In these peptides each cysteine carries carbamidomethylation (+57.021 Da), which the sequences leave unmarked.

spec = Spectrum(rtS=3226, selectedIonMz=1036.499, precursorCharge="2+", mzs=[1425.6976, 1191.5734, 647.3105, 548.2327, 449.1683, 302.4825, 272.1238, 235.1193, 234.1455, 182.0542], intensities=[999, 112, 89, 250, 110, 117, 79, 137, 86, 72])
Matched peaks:
234.15,y2+
1191.57,y13+
1425.70,y15+
272.12,b3+
548.23,b5+
647.31,b6+
235.12,PH internal
449.17,GDEF internal
Best match: VGDEFVPHSAEGAAATLDASK
Estimated probability: 90%
Backbone bonds with an ion: 5 of 20
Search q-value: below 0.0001
Neutral mass: 2070.983 Da

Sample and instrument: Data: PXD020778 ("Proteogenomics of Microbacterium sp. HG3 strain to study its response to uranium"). Species: Microbacterium sp. Proteins were proteolysed with trypsin. Measurements were performed with Q Exactive HF as the instrument.